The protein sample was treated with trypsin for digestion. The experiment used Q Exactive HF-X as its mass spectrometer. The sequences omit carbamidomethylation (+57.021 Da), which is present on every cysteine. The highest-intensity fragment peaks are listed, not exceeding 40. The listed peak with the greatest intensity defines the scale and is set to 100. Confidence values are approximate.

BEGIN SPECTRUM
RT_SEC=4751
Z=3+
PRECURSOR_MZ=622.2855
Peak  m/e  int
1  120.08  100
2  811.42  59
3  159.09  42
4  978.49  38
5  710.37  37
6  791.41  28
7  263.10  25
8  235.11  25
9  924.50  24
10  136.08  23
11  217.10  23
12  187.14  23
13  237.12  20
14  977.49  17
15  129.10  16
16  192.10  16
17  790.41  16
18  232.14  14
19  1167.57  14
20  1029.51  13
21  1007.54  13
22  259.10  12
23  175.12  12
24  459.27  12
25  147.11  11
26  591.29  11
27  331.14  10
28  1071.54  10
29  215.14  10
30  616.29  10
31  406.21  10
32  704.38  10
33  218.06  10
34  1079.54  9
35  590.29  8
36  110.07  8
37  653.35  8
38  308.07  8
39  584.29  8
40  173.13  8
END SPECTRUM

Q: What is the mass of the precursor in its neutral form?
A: 1863.835 Da; that is (m/z − 1.00728) times 3.

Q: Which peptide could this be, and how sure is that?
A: FDSGNLCM[Oxidation]ITGGHNLGR (confident)

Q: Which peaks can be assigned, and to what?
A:
| m/z | ion |
|---|---|
| 120.08 | F immonium |
| 811.42 | y8 |
| 710.37 | y7 |
| 263.10 | b2 |
| 235.11 | a2 |
| 924.50 | y9 |
| 187.14 | int IT-CO |
| 232.14 | y2 |
| 1167.57 | y11-CH4SO |
| 1007.54 | y10-CH4SO |
| 259.10 | int SGN |
| 175.12 | y1 |
| 459.27 | y4 |
| 1071.54 | y10 |
| 215.14 | int IT |
| 616.29 | y11++ |
| 406.21 | y8++ |
| 110.07 | H immonium |
| 653.35 | y6 |
| 308.07 | int CM[Oxidation] |
| 584.29 | y11-CH4SO++ |

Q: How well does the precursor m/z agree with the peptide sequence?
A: The m/z should be 622.2858 in theory, so the error is -0.5 ppm.

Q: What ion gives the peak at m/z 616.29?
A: The signal at m/z 616.29 is annotated y11++: the last 11 residues (CMITGGHNLGR), charge 2+.

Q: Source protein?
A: 40S ribosomal protein S4 (DPMN_049234, A0A9D4HLY9, Dreissena polymorpha), residues 176 to 192.

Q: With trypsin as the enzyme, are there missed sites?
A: Zero missed sites.